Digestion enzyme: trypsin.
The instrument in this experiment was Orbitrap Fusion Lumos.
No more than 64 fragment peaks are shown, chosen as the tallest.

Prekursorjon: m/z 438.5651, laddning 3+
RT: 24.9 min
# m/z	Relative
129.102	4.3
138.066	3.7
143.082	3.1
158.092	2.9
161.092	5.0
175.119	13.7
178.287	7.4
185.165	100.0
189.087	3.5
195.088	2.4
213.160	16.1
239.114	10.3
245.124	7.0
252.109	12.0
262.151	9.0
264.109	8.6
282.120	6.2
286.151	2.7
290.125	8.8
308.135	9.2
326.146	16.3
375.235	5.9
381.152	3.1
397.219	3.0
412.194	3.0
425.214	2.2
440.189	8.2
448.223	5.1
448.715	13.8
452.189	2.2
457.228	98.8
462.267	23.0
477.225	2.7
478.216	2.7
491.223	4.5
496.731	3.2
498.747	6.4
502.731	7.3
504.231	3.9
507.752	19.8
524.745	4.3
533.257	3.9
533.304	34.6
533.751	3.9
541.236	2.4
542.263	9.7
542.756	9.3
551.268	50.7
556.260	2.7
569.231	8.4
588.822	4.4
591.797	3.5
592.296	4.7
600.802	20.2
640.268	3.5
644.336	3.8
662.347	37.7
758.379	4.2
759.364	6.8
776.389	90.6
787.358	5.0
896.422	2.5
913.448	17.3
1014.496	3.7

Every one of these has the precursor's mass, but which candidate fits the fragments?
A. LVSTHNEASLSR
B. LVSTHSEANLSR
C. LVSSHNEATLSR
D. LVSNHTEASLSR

Chosen: A (LVSTHNEASLSR).

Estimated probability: 99%
Assigned peaks: y1-NH3 158.092 | internal ST-CO 161.092 | y1 175.119 | a2 185.165 | internal ST 189.087 | b2 213.160 | internal TH 239.114 | y2-NH3 245.124 | internal HN 252.109 | y2 262.151 | internal STH-H2O 308.135 | internal STH 326.146 | y3 375.235 | internal HNE 381.152 | internal VSTH 425.214 | internal STHN 440.189 | y8-H2O^2 448.223 | y8-NH3^2 448.715 | internal HNEA 452.189 | y8^2 457.228 | y4 462.267 | y9-H2O^2 498.747 | y9^2 507.752 | y5 533.304 | y10-H2O^2 542.263 | y10-NH3^2 542.756 | y10^2 551.268 | y11-H2O^2 591.797 | y11-H2O^2 isotope 592.296 | y11^2 600.802 | y6-H2O 644.336 | y6 662.347 | y7-H2O 758.379 | y7-NH3 759.364 | y7 776.389 | y8-NH3 896.422 | y8 913.448 | y9 1014.496